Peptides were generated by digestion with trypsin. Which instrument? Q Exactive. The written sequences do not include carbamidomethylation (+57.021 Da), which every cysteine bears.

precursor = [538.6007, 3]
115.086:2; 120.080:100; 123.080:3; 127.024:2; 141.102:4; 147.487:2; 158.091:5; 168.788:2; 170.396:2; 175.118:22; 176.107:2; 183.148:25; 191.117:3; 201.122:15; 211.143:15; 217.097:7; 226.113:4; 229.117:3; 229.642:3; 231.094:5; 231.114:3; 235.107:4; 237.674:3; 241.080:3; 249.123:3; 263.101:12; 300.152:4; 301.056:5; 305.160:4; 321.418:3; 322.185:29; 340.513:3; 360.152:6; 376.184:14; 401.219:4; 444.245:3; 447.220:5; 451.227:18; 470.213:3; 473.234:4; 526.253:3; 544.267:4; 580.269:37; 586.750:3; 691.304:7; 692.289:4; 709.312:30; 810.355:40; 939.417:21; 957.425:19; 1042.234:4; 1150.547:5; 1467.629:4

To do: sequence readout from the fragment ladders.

The precursor m/z of 538.6007 at charge 3+ translates to a neutral mass of 1612.780 Da.

We read the y series from the C-terminus, starting from water plus a proton (19.018):
y1 175.118: +156.100 = R
y2 322.185: +147.067 = F
y3 451.227: +129.042 = E
y4 580.269: +129.042 = E
y5 709.312: +129.043 = E
y6 810.355: +101.043 = T
y7 957.425: +147.070 = F
Remaining mass between the last y ion and MH+: 656.36 = an unresolved gap

b ladder (N-terminus first), start = proton (1.007):
b2 263.101: +262.094 = a gap that could be D + F, or M + M
b3 376.184: +113.083 = L/I
b4 447.220: +71.036 = A
b5 544.267: +97.047 = P

Across the two ladders, b 544.267 to the complement of y 957.425: 113.10 = L/I

These singly charged ions give only part of the sequence: (262.094 Da)LAPLFTEEEFR. Mass does not tell L from I, so L stands for either.

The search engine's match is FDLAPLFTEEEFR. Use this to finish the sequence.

FD weighs 262.095, for the gap of 262.094.
The peptide's calculated mass is 1612.777 Da.

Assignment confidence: almost certain
Assigned peaks: F immonium 120.080; y1-NH3 158.091; y1 175.118; PL-CO internal 183.148; DL-CO internal 201.122; PL internal 211.143; DL internal 229.117; TE internal 231.094; a2 235.107; FT internal 249.123; b2 263.101; DLA internal 300.152; y2-NH3 305.160; y2 322.185; b3 376.184; b4 447.220; y3 451.227; y7-H2O 2+ 470.213; b5 544.267; y4 580.269; y5-H2O 691.304; y5-NH3 692.289; y5 709.312; y6 810.355; y7-H2O 939.417; y7 957.425